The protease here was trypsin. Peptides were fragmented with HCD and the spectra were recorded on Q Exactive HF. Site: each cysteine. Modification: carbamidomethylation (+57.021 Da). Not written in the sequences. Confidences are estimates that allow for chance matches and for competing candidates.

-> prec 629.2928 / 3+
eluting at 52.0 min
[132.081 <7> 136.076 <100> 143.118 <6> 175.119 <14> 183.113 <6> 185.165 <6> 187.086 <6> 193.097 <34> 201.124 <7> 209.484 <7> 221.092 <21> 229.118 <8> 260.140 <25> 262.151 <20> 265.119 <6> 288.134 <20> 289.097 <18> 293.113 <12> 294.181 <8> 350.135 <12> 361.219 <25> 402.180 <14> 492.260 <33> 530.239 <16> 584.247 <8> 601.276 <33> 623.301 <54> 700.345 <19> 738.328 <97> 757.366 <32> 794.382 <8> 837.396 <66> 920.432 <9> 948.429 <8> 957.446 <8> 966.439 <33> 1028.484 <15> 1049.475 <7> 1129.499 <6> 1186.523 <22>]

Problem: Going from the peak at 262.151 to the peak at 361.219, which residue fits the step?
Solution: That is a gap of 99.068, so it matches valine (V) (residue mass 99.068).

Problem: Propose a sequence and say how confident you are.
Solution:
#1 CQLQAVGYEVDMMVSR [almost certain, 99%]

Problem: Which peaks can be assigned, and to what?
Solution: y1 +R 175.119, y2 +S 262.151, y3 +V 361.219, y4 +M 492.260, y5 +M 623.301, y6 +D 738.328, y7 +V 837.396, y8 +E 966.439, y9 +Y 1129.499, y10 +G 1186.523, b2 +CQ 289.097, b3 +L 402.180, b4 +Q 530.239, b5 +A 601.276, b6 +V 700.345, b7 +G 757.366, b8 +Y 920.432, b9 +E 1049.475, y8-H2O 948.429, b5-NH3 584.247, GY-CO internal 193.097, EV-CO internal 201.124, GY internal 221.092, EV internal 229.118, YE-CO internal 265.119, YE internal 293.113, GYE internal 350.135, imm Y 136.076

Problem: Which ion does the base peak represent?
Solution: The peak at m/z 136.076 belongs to imm Y, i.e. the immonium ion of tyrosine.

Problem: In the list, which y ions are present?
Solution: y1, y2, y3, y4, y5, y6, y7, y8, y9 and y10.